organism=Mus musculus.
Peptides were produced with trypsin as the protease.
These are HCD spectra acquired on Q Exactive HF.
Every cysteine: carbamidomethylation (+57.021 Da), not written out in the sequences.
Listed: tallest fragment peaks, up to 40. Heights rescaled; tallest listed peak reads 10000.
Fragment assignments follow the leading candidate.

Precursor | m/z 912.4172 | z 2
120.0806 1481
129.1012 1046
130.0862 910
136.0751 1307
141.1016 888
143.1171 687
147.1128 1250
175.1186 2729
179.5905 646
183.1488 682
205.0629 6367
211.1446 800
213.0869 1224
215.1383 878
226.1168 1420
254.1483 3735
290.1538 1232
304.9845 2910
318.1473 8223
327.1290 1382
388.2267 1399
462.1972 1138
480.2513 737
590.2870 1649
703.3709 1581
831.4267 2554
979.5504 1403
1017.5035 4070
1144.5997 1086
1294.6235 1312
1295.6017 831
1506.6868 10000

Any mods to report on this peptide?
Yes, it bears oxidation on M1.

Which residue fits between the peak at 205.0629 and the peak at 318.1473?
Difference 113.0844, in line with leucine or isoleucine (L/I) (residue mass 113.0841).

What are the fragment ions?
1506.6868 (y12), 318.1473 (b3), 205.0629 (b2), 1017.5035 (y8), 254.1483 (b3-64), 175.1186 (y1), 831.4267 (y7), 590.2870 (y5), 703.3709 (y6), 388.2267 (y3), 327.1290 (int. PDN), 1294.6235 (y10), 136.0751 (immonium Y), 290.1538 (a3), 213.0869 (int. PD), 211.1446 (int. LP), 183.1488 (int. LP-28)

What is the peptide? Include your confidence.
M(ox)GLPDNYWQLSDVNR [0.99]

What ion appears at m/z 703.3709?
m/z 703.3709 is due to y6, that is, the last 6 residues (LSDVNR), charge 1+.

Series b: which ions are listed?
b2 and b3.